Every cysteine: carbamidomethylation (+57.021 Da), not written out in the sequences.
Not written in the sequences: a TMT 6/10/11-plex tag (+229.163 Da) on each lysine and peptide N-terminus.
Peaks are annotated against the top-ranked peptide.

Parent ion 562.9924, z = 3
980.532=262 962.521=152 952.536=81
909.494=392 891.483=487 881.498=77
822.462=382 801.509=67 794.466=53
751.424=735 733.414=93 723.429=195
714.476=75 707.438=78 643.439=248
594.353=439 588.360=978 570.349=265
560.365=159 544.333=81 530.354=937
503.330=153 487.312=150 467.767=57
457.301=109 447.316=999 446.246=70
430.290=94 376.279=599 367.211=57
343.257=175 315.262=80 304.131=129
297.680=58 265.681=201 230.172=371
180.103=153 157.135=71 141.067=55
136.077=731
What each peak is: y1 376.28 | y2 447.32 | y3 594.35 | y3++ 297.68 | y4 707.44 | b1 343.26 | b2 430.29 | b3 487.31 | b4 588.36 | b5 751.42 | b6 822.46 | b7 909.49 | b8 980.53 | y3-CH4SO 530.35 | y3-CH4SO++ 265.68 | y4-CH4SO 643.44 | y5-CH4SO 714.48 | y6-CH4SO 801.51 | b4-H2O 570.35 | b5-H2O 733.41 | b7-H2O 891.48 | b8-H2O 962.52 | a1 315.26 | a4 560.37 | a5 723.43 | a6 794.47 | a7 881.50 | a8 952.54 | immonium Y 136.08 | tag ion 230.17
Putative IDs:
1. ISGTYASAIM[Oxidation]AK	99%
Chemical formula: C69[13C]8H129N15[15N]2O22S
Theoretical neutral mass: 1685.9428 Da
Explained intensity: 91%
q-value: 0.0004
Protein match: DegV family protein (Dhaf_2801, B8FXA6)
Residues: 93-104
Species: Desulfitobacterium hafniense
Precursor neutral mass: 1685.955 Da
Order taken from the database: none

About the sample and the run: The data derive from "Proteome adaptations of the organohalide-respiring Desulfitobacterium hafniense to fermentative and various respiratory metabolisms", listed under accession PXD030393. Sample: Desulfitobacterium hafniense DCB-2. Sample details: strain: DCB-2; material: cells; extract: OFF-Gel peptide fraction; fraction: 12. Cleaved with trypsin. The measurements used Orbitrap Fusion Lumos as the mass spectrometer and HCD for fragmentation.